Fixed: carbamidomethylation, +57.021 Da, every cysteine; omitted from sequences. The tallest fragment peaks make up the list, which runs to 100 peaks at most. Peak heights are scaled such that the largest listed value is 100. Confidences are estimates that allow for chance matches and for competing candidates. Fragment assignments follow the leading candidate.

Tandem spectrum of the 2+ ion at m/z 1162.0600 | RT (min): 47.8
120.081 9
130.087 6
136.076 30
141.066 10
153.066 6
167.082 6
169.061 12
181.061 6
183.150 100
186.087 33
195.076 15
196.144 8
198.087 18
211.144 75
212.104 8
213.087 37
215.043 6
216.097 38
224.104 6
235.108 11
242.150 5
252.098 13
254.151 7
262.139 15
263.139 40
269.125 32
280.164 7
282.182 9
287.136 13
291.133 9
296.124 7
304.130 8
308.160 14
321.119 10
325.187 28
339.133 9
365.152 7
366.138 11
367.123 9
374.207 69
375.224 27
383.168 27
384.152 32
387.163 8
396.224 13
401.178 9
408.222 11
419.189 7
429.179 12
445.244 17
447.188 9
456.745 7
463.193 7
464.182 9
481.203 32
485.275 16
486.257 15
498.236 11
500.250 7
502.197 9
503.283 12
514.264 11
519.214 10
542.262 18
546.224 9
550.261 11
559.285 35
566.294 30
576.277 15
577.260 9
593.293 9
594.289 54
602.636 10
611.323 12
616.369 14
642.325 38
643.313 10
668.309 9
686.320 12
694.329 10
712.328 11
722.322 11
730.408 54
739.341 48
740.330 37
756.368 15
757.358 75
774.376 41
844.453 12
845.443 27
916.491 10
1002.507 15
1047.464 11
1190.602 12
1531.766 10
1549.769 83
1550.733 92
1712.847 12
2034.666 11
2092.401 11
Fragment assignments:
262.139	y2
375.224	y3
503.283	y4
616.369	y5
730.408	y6
844.453	y7
1002.507	y9
1190.602	y11
1549.769	y14
186.087	b2
287.136	b3
401.178	b4
498.236	b5
611.323	b6
774.376	b7
130.087	y1-NH3
485.275	y4-H2O
486.257	y4-NH3
169.061	b2-NH3
269.125	b3-H2O
383.168	b4-H2O
384.152	b4-NH3
481.203	b5-NH3
594.289	b6-NH3
756.368	b7-H2O
757.358	b7-NH3
325.187	internal-NPL
374.207	internal-PLY
387.163	internal-SANN
447.188	internal-PDFS
120.081	F immonium
136.076	Y immonium
Match: ANTNPLYPDFSTSANNIQIDK 99%
Formula: C101H155N27O36; From protein: N-acetylgalactosamine kinase (GALK2, Q01415); Precursor neutral mass: 2322.105 Da; Residues whose order the peaks leave open: A1-N2, P8-F10, S11-T12, S13-A14, D20-K21

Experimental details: Material from Homo sapiens was analysed. Fragmentation = HCD.